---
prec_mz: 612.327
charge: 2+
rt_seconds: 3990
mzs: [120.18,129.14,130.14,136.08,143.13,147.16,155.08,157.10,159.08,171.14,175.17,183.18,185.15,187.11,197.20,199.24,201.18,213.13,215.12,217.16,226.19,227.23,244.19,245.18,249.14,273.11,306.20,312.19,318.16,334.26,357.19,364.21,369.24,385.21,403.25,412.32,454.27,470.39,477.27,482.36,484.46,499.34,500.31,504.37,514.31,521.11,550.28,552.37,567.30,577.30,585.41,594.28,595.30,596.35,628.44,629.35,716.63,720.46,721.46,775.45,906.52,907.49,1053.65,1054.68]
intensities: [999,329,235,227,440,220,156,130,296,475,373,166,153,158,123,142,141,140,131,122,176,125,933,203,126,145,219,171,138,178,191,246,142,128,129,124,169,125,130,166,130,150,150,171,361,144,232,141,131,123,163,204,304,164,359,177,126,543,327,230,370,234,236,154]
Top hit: VAFWSEFIPK, confident, 99%
Modifications: none; Elemental formula: C62H86N12O14; Calculated mass: 1222.6386 Da; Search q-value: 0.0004; Protein: Carboxylic ester hydrolase (A0A913X6Z6); Neutral mass: 1222.639 Da
Marked peaks:
m/z 120.18: imm(F)
m/z 129.14: y1-H2O
m/z 143.13: a2
m/z 147.16: y1
m/z 159.08: imm(W)
m/z 171.14: b2
m/z 226.19: y2-H2O
m/z 244.19: y2
m/z 318.16: b3
m/z 357.19: y3
m/z 504.37: y4 or b4
m/z 720.46: y6
m/z 721.46: y6 iso1
m/z 906.52: y7
m/z 907.49: y7 iso1
m/z 1053.65: y8
m/z 1054.68: y8 iso1

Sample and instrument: The biological source of the sample is Exaiptasia diaphana. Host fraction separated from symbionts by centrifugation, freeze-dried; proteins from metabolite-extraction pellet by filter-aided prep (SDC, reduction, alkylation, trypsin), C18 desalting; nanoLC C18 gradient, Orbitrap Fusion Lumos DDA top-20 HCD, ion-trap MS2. Conditions of this sample: material: host tissue fraction (symbionts removed). Proteins were subjected to digestion with trypsin. Precursors were fragmented using HCD; instrument: Orbitrap Fusion Lumos. MS2 resolution: low (0.5 m/z tolerance).